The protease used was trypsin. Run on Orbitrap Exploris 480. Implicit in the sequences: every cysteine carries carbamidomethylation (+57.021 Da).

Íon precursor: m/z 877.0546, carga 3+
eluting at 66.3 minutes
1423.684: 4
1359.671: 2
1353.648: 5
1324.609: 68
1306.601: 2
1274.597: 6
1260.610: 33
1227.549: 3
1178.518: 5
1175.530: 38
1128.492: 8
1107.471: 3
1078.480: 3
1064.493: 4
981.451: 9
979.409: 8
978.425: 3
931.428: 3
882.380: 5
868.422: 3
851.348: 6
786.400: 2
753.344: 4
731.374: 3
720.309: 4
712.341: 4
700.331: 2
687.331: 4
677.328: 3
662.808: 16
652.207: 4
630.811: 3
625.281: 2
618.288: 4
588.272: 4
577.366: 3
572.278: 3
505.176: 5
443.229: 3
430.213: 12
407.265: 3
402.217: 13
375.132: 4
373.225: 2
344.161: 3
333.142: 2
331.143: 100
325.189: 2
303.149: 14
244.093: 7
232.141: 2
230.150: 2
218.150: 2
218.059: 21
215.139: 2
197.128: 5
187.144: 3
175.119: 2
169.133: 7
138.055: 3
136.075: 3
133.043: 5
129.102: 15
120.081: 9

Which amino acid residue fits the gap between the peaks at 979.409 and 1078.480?
Subtraction gives 99.071, which matches the residue mass of valine (V) (99.068).

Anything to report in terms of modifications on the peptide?
Yes, the peptide carries oxidation on M5.

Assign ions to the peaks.
175.119 is y1 +R, 232.141 is y2 +G, 720.309 is y6, 851.348 is y7 +M, 979.409 is y8 +Q, 1078.480 is y9 +V, 1175.530 is y10 +P, 588.272 is y10++, 1274.597 is y11 +V, 931.428 is y16++, 244.093 is b2 +QD, 375.132 is b3 +M, 505.176 is b4-NH3, 652.207 is b5-NH3, 325.189 is internal-PVQ, 120.081 is Imm-F

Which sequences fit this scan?
QDMFM[Oxidation]VDENTKVPVQMMNNEGR
Assignment confidence: 0.99
Likely co-fragmented peptide: CGLVPVM[Oxidation]VEQYDEAK (2+), giving 218.059 is b2, 218.150 is y2, 331.143 is b3, 430.213 is b4, 625.281 is y5, 753.344 is y6, 882.380 is y7, 981.451 is y8, 1128.492 is y9, 1227.549 is y10, 1324.609 is y11, 1423.684 is y12